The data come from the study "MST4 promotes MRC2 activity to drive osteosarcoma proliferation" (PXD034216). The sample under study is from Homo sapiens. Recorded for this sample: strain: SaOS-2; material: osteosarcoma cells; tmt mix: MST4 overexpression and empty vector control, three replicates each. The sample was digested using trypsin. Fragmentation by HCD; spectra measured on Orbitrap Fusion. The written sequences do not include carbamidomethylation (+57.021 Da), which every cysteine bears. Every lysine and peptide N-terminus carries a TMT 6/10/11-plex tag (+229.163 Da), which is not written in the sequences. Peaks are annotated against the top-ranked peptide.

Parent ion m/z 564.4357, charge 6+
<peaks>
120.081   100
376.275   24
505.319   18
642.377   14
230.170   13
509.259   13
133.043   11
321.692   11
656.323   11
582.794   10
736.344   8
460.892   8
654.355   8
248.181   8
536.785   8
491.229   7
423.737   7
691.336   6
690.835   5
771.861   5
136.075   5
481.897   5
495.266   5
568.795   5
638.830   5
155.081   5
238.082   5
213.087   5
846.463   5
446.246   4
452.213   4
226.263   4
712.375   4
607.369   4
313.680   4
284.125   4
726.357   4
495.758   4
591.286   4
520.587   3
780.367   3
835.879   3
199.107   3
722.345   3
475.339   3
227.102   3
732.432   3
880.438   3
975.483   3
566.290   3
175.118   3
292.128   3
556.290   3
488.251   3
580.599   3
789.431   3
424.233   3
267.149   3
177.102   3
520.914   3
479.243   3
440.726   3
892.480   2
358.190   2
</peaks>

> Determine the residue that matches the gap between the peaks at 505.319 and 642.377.
Difference 137.058, in line with histidine (H) (residue mass 137.059).

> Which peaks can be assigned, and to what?
376.275	y_1 +K
505.319	y_2 +E
642.377	y_3 +H
321.692	y_3++
846.463	y_5 +GF
423.737	y_5++
536.785	y_7++ +PE
358.190	y_7+++
638.830	y_9++ +FG
654.355	b_3 +TWH
440.726	b_5++ +PE
509.259	b_6++ +H
582.794	b_7++ +F
656.323	b_8++ +F
736.344	b_9++ +C
491.229	b_9+++
771.861	b_10++ +A
835.879	b_11++ +Q
556.290	y_8-H2O++
155.081	GP internal
199.107	PE-CO internal
227.102	PE internal
284.125	GPE internal
120.081	F immonium
133.043	C(cam) immonium
230.170	whole tag

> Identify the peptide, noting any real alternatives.
  TWHPEHFFCAQCGAFFGPEGFHEK (0.99)